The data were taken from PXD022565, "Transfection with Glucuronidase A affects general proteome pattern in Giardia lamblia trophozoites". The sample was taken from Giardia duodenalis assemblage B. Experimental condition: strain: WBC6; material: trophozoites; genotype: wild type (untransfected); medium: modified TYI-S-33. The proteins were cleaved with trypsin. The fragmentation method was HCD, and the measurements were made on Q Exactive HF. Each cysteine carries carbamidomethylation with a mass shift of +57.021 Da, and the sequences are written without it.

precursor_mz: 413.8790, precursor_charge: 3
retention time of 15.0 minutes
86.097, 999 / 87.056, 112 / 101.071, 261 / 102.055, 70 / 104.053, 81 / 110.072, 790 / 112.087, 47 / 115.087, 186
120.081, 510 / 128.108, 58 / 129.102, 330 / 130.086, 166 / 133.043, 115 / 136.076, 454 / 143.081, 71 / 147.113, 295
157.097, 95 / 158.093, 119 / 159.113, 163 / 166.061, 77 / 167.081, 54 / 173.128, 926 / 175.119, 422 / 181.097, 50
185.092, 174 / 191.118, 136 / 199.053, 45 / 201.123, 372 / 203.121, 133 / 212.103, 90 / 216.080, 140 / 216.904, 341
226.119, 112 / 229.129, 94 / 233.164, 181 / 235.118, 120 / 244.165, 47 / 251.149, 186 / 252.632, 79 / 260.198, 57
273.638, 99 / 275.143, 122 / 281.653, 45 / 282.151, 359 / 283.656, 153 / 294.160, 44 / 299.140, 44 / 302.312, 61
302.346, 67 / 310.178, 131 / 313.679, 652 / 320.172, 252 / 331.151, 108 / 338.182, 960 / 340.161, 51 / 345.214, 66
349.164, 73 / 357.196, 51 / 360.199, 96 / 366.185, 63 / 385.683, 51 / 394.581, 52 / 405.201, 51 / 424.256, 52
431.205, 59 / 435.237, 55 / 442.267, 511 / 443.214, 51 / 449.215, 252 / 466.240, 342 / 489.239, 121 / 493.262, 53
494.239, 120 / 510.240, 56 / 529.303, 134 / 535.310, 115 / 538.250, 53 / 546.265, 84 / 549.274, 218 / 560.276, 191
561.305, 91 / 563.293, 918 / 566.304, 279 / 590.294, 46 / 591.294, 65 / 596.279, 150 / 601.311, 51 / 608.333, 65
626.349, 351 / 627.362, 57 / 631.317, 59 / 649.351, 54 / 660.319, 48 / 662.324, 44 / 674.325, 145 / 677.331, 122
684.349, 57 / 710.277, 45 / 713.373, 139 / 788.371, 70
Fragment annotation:
86.10 → imm. L/I
338.18 → b3
173.13 → a2
563.29 → y4
110.07 → imm. H
136.08 → imm. Y
175.12 → y1
201.12 → b2
282.15 → y4^2+
466.24 → y3
101.07 → imm. Q
449.22 → y3-17
320.17 → b3-18
549.27 → b5
251.15 → int(IH)
674.33 → y5-17
275.14 → b5^2+
677.33 → b6
235.12 → int(HP)
158.09 → y1-17
87.06 → imm. N
226.12 → int(QP)
273.64 → y4-17^2+
212.10 → int(PN)
546.27 → y4-17
349.16 → int(HPN)
788.37 → y6-17
435.24 → b4
340.16 → int(PNQ)
443.21 → b8-17^2+
112.09 → imm. R-17
Rank 1: SIHPNQPQYR
ID confidence: near certain
Competing matches: -
Modifications: none | Molecular formula: C54H82N18O16 | Mass error: -0.4 ppm | Cleavages seen: 7 of 9 | Protein: Putative Cyclin 2 related protein (QR46_4516, A0A132NN56) | Location: 53-62 | Protein's organism: Giardia duodenalis | Observed mass: 1238.615 Da